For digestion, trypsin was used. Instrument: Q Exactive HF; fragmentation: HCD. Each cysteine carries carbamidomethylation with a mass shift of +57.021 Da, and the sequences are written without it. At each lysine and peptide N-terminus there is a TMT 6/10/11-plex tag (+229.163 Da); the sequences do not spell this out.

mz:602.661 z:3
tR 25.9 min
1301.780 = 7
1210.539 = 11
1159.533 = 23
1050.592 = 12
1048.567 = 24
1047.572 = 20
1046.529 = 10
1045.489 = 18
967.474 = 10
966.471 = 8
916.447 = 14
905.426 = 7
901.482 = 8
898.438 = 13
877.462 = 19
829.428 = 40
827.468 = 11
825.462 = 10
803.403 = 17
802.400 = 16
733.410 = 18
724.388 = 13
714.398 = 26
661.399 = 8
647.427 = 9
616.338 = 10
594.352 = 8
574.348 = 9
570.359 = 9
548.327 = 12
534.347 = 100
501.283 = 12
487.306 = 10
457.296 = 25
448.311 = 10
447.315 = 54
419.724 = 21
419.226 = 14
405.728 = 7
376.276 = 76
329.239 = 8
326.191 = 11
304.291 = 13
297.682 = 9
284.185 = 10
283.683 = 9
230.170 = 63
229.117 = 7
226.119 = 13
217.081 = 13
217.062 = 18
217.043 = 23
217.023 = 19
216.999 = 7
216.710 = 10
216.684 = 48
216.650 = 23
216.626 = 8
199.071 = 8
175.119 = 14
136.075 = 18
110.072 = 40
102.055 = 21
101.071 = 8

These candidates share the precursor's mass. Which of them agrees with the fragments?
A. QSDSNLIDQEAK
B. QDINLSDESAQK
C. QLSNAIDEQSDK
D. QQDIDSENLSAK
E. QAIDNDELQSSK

Final answer: D, QQDIDSENLSAK. The number of matched b and y ions is 2 for A, 1 for B, 1 for C, 9 for D and 1 for E.

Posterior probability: 0.99
Fragment ions: 101.07 [Imm-Q]; 102.06 [Imm-E]; 230.17 [tag ion]; 376.28 [y1+]; 447.32 [y2+]; 534.35 [y3+]; 647.43 [y4+]; 714.40 [b4+]; 829.43 [b5+]; 898.44 [b6-H2O+]; 916.45 [b6+]; 1045.49 [b7+]; 1159.53 [b8+]
Probably mixed in: IGGHGGEYGEEALQR, 3+, precursor 601.31. Ions: 175.12 [y1+]; 457.30 [b3+]; 594.35 [b4+]; 616.34 [y5+]; 802.40 [y7+]